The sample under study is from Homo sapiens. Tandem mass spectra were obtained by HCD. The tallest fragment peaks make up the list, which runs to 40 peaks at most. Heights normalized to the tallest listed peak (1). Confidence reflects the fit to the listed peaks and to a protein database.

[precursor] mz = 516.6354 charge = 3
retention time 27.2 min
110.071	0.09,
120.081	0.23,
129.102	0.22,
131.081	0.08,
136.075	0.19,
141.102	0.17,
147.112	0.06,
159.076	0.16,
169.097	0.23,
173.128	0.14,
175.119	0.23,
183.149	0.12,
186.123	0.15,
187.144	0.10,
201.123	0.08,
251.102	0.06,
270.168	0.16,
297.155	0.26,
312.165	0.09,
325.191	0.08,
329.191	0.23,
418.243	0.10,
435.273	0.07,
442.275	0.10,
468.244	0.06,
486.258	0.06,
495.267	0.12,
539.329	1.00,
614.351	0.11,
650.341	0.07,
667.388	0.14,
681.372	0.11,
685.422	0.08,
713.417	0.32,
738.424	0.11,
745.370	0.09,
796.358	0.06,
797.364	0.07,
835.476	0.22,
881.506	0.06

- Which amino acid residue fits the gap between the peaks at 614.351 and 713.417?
  The residue matching the gap of 99.066 is valine (V), residue mass 99.068.

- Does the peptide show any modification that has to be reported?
  Yes, this peptide has deamidation on N5.

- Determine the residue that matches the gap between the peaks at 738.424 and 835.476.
  Taking the difference yields 97.052, in agreement with proline (P), residue mass 97.053.

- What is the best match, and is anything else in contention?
  KVTLN[Deamidated]GVPAQPLGPR
Match confidence: 99%
Other possibilities: none in contention

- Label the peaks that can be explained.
  539.329  y5
713.417  b7
297.155  internal PAQ
169.097  internal PA
175.119  y1
329.191  y3
835.476  y8
141.102  internal PA-28
270.168  y5^2+
173.128  internal VT-28
667.388  y6
614.351  b6
738.424  y7
442.275  y4
418.243  y8^2+
312.165  y3-17
685.422  a7
201.123  internal VT
881.506  b9

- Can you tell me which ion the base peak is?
  The peak at m/z 539.329 comes from y5, that is, the last 5 residues (PLGPR), charge 1+.

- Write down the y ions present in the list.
  y1, y3, y4, y5, y6, y7 and y8.

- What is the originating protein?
  Intercellular adhesion molecule 1 (ICAM1, P05362), residues 339 to 353.

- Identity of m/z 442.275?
  The signal at m/z 442.275 corresponds to y4, namely the last 4 residues (LGPR), charge 1+.